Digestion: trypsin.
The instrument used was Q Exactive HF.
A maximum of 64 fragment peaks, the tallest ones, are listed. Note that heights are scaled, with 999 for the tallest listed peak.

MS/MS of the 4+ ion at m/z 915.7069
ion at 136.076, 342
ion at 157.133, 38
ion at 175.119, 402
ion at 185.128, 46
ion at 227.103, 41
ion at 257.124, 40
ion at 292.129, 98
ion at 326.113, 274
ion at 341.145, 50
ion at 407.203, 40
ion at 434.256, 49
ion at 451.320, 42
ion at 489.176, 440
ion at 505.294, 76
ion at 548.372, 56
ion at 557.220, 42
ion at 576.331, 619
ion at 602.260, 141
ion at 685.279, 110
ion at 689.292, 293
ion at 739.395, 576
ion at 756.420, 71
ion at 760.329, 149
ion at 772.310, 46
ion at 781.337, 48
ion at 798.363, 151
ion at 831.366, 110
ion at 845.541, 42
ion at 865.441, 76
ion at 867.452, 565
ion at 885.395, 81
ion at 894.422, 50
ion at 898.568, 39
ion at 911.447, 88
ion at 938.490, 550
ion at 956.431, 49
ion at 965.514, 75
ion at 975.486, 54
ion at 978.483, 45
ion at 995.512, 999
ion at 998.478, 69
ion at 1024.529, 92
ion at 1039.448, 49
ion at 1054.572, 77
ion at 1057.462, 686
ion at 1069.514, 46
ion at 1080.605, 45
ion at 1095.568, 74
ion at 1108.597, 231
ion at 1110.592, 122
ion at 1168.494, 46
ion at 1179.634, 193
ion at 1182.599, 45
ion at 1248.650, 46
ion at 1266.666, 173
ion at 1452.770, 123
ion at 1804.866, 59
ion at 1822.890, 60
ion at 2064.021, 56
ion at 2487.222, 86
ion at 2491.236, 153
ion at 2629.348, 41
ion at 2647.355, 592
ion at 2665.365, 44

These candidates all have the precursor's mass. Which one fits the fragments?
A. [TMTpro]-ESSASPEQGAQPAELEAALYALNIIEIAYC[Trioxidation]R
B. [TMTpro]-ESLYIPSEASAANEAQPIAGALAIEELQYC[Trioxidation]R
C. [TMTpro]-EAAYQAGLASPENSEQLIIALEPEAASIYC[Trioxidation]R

[TMTpro]-EAAYQAGLASPENSEQLIIALEPEAASIYC[Trioxidation]R, candidate C.

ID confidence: 90%
Peak labels: 136.076 = Imm-Y; 157.133 = int. LA-CO; 175.119 = y1; 185.128 = int. LA; 227.103 = int. PE; 257.124 = int. QAG; 292.129 = int. YQ; 326.113 = y2; 341.145 = int. PEN; 434.256 = b1; 489.176 = y3; 505.294 = b2; 557.220 = int. PENSE; 576.331 = b3; 602.260 = y4; 685.279 = int. PENSEQ; 689.292 = y5; 739.395 = b4; 760.329 = y6; 831.366 = y7; 867.452 = b5; 911.447 = p-NH3^4; 938.490 = b6; 975.486 = y17-NH3^2; 978.483 = b7-NH3; 995.512 = b7; 1039.448 = y9-H2O; 1057.462 = y9; 1080.605 = a8; 1108.597 = b8; 1168.494 = y10-H2O; 1179.634 = b9; 1248.650 = b10-H2O; 1266.666 = b10; 1804.866 = b15-H2O; 1822.890 = b15; 2064.021 = b17